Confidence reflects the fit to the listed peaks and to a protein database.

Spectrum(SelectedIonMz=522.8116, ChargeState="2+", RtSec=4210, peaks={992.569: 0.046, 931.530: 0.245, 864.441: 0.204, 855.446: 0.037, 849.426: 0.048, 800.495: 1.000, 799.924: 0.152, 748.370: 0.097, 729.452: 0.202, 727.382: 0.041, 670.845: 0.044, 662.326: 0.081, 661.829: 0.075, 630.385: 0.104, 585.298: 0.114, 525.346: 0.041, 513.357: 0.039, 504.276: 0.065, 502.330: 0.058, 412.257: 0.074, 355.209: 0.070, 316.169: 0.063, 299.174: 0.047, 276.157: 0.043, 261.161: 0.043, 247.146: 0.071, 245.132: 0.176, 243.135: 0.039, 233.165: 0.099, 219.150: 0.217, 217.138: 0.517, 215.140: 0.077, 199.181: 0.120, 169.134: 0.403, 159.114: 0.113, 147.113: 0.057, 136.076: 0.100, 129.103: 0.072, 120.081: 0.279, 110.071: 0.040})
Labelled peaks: {"y1-18": 129.103, "y1": 147.113, "LE-28 internal": 215.140, "a2": 217.138, "LE internal": 243.135, "b2": 245.132, "y2": 276.157, "AVQ internal": 299.174, "b3": 316.169, "AVQL internal": 412.257, "y4": 502.330, "y5": 630.385, "y6": 729.452, "y7": 800.495, "y8": 931.530}
Peptide: LMAVQLLEK
How sure: secure, 99%
PTMs: none | Elemental formula: C47H85N11O13S | Calculated monoisotopic mass: 1043.6049 Da | Precursor error: +3.6 ppm | Backbone bonds with an ion: 7 of 8 | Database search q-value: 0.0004 | Protein match: Inter-alpha-trypsin inhibitor heavy chain H4 (ITIH4, Q3T052) | Location: 358-366 | Species: Bos taurus | Order taken from the database: none

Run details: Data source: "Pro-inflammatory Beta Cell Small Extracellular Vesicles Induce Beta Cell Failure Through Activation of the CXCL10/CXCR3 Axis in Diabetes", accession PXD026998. The sample was sourced from Mus musculus. Proteins were digested with trypsin. Acquired on Orbitrap Fusion Lumos with HCD.